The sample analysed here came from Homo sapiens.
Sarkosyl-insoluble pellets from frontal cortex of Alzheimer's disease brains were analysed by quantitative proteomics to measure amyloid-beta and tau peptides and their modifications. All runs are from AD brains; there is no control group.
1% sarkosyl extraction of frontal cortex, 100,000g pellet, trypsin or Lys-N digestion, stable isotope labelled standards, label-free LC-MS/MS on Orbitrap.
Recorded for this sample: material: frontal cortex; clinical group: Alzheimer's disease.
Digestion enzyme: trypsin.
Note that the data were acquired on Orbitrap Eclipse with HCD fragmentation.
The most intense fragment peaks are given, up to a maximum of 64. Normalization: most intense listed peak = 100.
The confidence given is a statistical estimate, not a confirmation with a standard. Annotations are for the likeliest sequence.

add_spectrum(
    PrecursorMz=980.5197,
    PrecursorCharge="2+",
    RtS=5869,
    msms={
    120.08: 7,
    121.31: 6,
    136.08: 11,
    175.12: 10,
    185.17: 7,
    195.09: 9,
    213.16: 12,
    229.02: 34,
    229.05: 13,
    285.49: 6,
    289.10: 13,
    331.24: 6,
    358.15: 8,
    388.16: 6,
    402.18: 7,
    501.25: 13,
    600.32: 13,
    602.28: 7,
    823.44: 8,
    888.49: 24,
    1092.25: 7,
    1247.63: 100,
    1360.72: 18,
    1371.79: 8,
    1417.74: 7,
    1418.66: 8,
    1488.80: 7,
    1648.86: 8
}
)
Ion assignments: 175.12 -> y1 +R; 888.49 -> y8; 1247.63 -> y11 +PFD; 1360.72 -> y12 +L; 1488.80 -> y14 +GA; 213.16 -> b2 +VL; 600.32 -> b6; 185.17 -> a2; 289.10 -> int. C[+57.0215]GA; 120.08 -> immonium F
Best match: VLVC[+57.0215]GALPFDGSTLQNLR
Posterior probability: 90%
Alternative assignments: none
PTMs: carbamidomethylation on C4; Elemental formula: C86H142N24O26S; Theoretical neutral mass: 1959.0248 Da; Precursor mass error: +0.0 ppm; Source protein: Serine/threonine-protein kinase SIK3 (SIK3, Q9Y2K2); Species: Homo sapiens; Specificity: one end was not made by the enzyme